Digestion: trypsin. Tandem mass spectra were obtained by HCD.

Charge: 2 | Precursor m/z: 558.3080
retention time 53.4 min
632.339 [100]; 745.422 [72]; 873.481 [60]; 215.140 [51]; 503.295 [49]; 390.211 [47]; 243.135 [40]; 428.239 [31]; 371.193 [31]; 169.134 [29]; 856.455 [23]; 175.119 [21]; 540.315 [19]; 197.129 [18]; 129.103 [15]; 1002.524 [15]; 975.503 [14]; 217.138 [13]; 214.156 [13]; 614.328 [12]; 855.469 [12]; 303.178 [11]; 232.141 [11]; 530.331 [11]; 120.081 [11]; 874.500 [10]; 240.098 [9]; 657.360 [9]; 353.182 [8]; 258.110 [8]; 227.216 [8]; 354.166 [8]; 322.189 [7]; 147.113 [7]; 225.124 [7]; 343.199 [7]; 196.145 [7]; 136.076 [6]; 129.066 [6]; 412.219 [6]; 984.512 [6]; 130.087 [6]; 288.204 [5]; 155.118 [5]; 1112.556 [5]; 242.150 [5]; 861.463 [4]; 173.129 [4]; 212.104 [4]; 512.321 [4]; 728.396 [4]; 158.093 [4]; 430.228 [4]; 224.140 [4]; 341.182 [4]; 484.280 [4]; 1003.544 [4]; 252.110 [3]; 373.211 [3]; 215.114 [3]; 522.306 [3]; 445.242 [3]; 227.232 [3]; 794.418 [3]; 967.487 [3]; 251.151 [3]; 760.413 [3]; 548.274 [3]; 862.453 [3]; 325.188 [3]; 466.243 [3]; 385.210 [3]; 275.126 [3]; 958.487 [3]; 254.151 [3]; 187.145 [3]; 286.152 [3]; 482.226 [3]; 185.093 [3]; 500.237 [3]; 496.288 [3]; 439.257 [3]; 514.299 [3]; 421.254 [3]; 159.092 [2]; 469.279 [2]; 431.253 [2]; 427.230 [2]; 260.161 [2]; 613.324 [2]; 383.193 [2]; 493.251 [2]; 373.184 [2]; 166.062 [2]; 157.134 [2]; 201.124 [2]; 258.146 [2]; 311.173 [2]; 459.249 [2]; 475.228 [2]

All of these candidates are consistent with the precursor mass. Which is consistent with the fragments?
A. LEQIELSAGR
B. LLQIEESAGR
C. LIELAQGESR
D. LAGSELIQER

Select A (LEQIELSAGR). Matched b and y ions: 14 for A, 5 for B, 2 for C and 4 for D.

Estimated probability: 0.99
Interpreted peaks: [(175.119, "y1"), (232.141, "y2"), (303.178, "y3"), (390.211, "y4"), (503.295, "y5"), (632.339, "y6"), (745.422, "y7"), (373.211, "y7^2+"), (873.481, "y8"), (1002.524, "y9"), (243.135, "b2"), (371.193, "b3"), (484.280, "b4"), (613.324, "b5"), (158.093, "y1-17"), (215.114, "y2-17"), (286.152, "y3-17"), (373.184, "y4-17"), (614.328, "y6-18"), (728.396, "y7-17"), (855.469, "y8-18"), (856.455, "y8-17"), (428.239, "y8-18^2+"), (984.512, "y9-18"), (493.251, "y9-17^2+"), (225.124, "b2-18"), (353.182, "b3-18"), (354.166, "b3-17"), (215.140, "a2"), (343.199, "a3"), (129.066, "int(AG)"), (173.129, "int(LS-28)"), (201.124, "int(LS)"), (214.156, "int(QI-28)"), (240.098, "int(EQ-18)"), (242.150, "int(QI)"), (258.110, "int(EQ)"), (500.237, "int(EQIE)")]